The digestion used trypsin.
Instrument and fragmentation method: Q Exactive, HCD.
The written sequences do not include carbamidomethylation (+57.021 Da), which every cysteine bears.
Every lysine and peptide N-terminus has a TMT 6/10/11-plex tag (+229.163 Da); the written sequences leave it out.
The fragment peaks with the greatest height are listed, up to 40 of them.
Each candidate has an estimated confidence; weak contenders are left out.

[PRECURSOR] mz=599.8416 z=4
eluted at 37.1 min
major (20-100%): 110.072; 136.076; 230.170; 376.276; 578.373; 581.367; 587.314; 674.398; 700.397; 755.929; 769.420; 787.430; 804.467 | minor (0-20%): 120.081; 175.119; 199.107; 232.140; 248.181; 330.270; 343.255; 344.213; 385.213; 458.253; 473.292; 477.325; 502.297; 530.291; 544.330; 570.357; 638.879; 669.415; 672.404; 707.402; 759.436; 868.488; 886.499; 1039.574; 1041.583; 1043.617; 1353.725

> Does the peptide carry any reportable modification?
No modification to report.

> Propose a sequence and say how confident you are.
NWGLSVYADKPETTK
Estimated probability: 0.99

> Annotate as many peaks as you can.
376.276 y1 | 477.325 y2 | 578.373 y3 | 804.467 y5 | 581.367 y6++ | 638.879 y7++ | 674.398 y8++ | 755.929 y9++ | 344.213 b1 | 530.291 b2 | 587.314 b3 | 700.397 b4 | 787.430 b5 | 886.499 b6 | 769.420 b5-H2O | 868.488 b6-H2O | 502.297 a2 | 672.404 a4 | 759.436 a5 | 473.292 DK internal | 544.330 ADK internal | 136.076 imm(Y) | 230.170 whole tag

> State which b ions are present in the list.
b1, b2, b3, b4, b5 and b6.

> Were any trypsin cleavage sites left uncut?
No missed sites.

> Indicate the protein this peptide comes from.
Alpha-1-acid glycoprotein 1 (ORM1, P02763), residues 139 to 153.